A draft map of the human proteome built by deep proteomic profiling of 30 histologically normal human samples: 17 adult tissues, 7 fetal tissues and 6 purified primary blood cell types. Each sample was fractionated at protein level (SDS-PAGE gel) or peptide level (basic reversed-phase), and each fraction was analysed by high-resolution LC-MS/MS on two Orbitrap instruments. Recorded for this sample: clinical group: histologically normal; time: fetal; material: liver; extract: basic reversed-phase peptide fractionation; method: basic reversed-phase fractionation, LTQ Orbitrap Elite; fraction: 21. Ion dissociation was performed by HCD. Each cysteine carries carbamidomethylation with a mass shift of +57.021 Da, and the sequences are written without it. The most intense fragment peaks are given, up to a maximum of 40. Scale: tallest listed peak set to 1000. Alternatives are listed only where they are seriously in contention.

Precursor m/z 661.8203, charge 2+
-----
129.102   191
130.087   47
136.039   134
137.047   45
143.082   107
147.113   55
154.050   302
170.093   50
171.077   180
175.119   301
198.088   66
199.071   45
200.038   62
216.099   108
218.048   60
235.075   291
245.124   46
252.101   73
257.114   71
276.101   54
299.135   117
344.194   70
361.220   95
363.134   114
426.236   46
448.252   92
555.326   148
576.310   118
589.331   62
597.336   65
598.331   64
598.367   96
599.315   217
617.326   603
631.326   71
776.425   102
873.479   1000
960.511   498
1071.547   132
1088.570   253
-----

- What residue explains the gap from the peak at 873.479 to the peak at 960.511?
  Difference 87.032, in line with serine (S) (residue mass 87.032).

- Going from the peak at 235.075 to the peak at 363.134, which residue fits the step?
  The two peaks differ by 128.059; this matches glutamine (Q), residue mass 128.059.

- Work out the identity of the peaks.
  y1 = 175.119, y3 = 361.220, y4 = 448.252, y5 = 576.310, y7 = 776.425, y8 = 873.479, y9 = 960.511, y10 = 1088.570, b2 = 235.075, b3 = 363.134, y3-NH3 = 344.194, y10-NH3 = 1071.547, b2-CH4SO = 171.077, b3-CH4SO = 299.135, internal QS-H2O = 198.088, internal QS = 216.099, internal M(ox)Q = 276.101, internal PSLQ = 426.236

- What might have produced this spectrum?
  SM(ox)QSPSLQSSVR (confidence 99%)

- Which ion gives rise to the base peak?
  Identity of m/z 873.479: y8 - the last 8 residues (PSLQSSVR), charge 1+.

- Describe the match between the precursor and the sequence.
  The calculated m/z equals 661.8221; accordingly, the error equals -2.7 ppm.

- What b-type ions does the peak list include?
  b2 and b3.